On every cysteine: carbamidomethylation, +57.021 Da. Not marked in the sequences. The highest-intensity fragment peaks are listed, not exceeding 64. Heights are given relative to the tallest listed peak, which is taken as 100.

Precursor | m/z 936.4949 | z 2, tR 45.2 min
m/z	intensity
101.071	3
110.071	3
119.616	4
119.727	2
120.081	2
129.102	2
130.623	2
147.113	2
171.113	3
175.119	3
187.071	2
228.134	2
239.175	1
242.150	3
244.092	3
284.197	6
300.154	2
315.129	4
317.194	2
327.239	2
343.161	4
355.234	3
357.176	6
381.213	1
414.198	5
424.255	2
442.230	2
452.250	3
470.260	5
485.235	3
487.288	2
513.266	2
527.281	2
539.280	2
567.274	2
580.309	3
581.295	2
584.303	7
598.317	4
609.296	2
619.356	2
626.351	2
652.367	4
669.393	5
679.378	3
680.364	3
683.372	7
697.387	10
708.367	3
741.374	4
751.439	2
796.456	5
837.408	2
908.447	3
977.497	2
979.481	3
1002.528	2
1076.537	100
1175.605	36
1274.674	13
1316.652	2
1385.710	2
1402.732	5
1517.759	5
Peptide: IGLADQVVPAAEVYEAAR
Posterior probability: 99%
Other contenders: none
Modified residues: none | Elemental formula: C83H134N22O27 | Mass error: -1.9 ppm | Bonds covered: 14 of 17 | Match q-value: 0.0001 | From protein: enoyl-CoA hydratase (C0Q91_07885, D6B7U8) | Protein positions: 171-188 | Organism: Streptomyces albidoflavus | Measured neutral mass: 1870.975 Da
Assignments: imm Q 101.071, b(2) 171.113, y(1) 175.119, internal AD 187.071, internal QV 228.134, internal GLA 242.150, internal DQ 244.092, b(3) 284.197, internal LAD 300.154, internal ADQ 315.129, y(3) 317.194, a(4) 327.239, internal DQV 343.161, b(4) 355.234, internal GLAD 357.176, internal ADQV 414.198, internal QVVP 424.255, internal DQVV 442.230, b(5)-H2O 452.250, b(5) 470.260, b(6)-H2O 580.309, b(6)-NH3 581.295, b(6) 598.317, y(5) 609.296, a(7) 669.393, b(7)-H2O 679.378, b(7)-NH3 680.364, b(7) 697.387, y(6) 708.367, b(8) 796.456, y(7) 837.408, y(8) 908.447, y(9) 979.481, y(10) 1076.537, y(11) 1175.605, y(12) 1274.674, y(13)-NH3 1385.710, y(13) 1402.732, y(14) 1517.759

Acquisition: Proteins were cut into peptides with trypsin. Run on Orbitrap Exploris 480, fragmented with HCD.